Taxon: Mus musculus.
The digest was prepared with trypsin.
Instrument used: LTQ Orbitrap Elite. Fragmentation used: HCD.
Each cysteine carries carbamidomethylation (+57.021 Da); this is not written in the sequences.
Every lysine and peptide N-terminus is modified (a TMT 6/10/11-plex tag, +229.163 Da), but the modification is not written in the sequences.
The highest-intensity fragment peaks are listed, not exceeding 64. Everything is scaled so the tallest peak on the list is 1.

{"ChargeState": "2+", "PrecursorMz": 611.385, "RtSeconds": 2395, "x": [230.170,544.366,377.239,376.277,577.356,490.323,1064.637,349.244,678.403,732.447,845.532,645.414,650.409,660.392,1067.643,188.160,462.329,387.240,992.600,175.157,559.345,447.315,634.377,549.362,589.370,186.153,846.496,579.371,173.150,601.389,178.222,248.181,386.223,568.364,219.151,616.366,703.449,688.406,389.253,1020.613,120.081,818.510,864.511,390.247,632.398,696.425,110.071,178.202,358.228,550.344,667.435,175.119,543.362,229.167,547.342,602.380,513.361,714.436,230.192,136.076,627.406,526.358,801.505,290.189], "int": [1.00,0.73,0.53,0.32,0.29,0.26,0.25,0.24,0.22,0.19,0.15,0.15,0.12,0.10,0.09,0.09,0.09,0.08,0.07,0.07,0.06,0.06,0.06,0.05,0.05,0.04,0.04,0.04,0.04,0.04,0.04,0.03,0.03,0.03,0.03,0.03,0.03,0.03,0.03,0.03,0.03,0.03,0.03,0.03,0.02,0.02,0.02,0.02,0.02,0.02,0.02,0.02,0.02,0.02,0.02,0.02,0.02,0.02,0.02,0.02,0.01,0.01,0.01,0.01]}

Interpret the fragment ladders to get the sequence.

Neutral precursor mass: 1220.755 Da, from m/z 611.385 at charge 2+.

y fragments, read from the C-terminus, starting with one water and one proton (19.018):
y1 376.277: +357.259 = K(+229.16)
y2 447.315: +71.038 = A
y3 544.366: +97.051 = P
y4 645.414: +101.048 = T
y5 732.447: +87.033 = S
y6 845.532: +113.085 = L/I
The whole peptide (MH+) lies 376.23 above the last y ion, matching F with the terminal +229.16

Beginning at a proton (1.007), read the b ions from the N-terminus:
b1 377.239: +376.232 = F with the terminal +229.16
b2 490.323: +113.084 = L/I
b3 577.356: +87.033 = S
b4 678.403: +101.047 = T
b6 846.496: +168.093 = maybe A + P; order not shown
Subtract the last b ion from the whole peptide (MH+, less water): 357.26 = K(+229.16)

The matching sequence is FLSTPAK, which has a calculated mass of 1220.753 Da. These steps cannot tell L from I.

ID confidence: confident
Peak assignments:
y1: 376.277
y2: 447.315
y3: 544.366
y4: 645.414
y5: 732.447
y6: 845.532
b1: 377.239
b2: 490.323
b3: 577.356
b4: 678.403
b6: 846.496
y3-18: 526.358
y4-18: 627.406
y5-18: 714.436
b3-18: 559.345
b4-18: 660.392
a1: 349.244
a2: 462.329
a3: 549.362
a4: 650.409
parent-18^2+: 602.380
imm(F): 120.081
intact tag: 230.170